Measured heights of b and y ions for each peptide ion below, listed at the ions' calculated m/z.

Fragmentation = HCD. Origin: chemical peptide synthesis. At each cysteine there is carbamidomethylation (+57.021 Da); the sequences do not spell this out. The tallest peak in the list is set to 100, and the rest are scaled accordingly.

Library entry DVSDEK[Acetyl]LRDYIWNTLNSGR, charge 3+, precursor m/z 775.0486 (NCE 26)
{175.12, 8%} (y1)
{215.10, 33%} (b2)
{433.22, 13%} (y4)
{474.24, 18%} (y8 2+)
{546.30, 25%} (y5)
{647.35, 28%} (y6)
{747.88, 8%} (y12 2+)
{761.39, 48%} (y7)
{804.42, 25%} (y13 2+)
{889.47, 20%} (y14 2+)
{947.47, 53%} (y8)
{953.99, 23%} (y15 2+)
{985.49, 9%} (b8)
{1011.51, 24%} (y16 2+)
{1046.50, 33%} (b17 2+)
{1055.02, 100%} (y17 2+)
{1263.59, 9%} (b10)
{1376.67, 30%} (b11)

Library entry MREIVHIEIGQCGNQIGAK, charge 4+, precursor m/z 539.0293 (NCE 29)
{147.11, 15%} (y1)
{218.15, 8%} (y2)
{275.17, 49%} (y3)
{315.68, 1%} (y6 2+)
{344.19, 1%} (y7 2+)
{383.71, 26%} (b6 2+)
{388.26, 28%} (y4)
{393.55, 2%} (b10 3+)
{417.19, 1%} (b3)
{424.21, 14%} (y8 2+)
{436.24, 4%} (b11 3+)
{440.25, 18%} (b7 2+)
{489.58, 6%} (b12 3+)
{504.77, 93%} (b8 2+)
{516.31, 20%} (y5)
{530.28, 8%} (b4)
{546.60, 1%} (b14 3+)
{561.31, 68%} (b9 2+)
{589.29, 10%} (b15 3+)
{589.82, 100%} (b10 2+)
{629.34, 14%} (b5)
{630.36, 36%} (y6)
{653.85, 84%} (b11 2+)
{687.38, 62%} (y7)
{733.87, 8%} (b12 2+)
{762.38, 10%} (b13 2+)
{762.88, 10%} (y14 2+)
{766.40, 15%} (b6)
{819.40, 7%} (b14 2+)
{847.41, 27%} (y8)
{879.49, 7%} (b7)
{883.43, 9%} (b15 2+)
{1008.53, 5%} (b8)
{1121.61, 2%} (b9)
{1178.64, 1%} (b10)

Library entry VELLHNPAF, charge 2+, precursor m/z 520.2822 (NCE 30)
{166.09, 72%} (y1)
{229.12, 80%} (b2)
{237.12, 7%} (y2)
{334.18, 14%} (y3)
{342.20, 12%} (b3)
{353.70, 79%} (b6 2+)
{402.22, 22%} (b7 2+)
{406.23, 2%} (y7 2+)
{437.74, 4%} (b8 2+)
{448.22, 8%} (y4)
{585.28, 13%} (y5)
{592.35, 21%} (b5)
{698.36, 8%} (y6)
{706.39, 100%} (b6)
{803.44, 3%} (b7)
{811.45, 32%} (y7)
{874.48, 27%} (b8)
{940.49, 10%} (y8)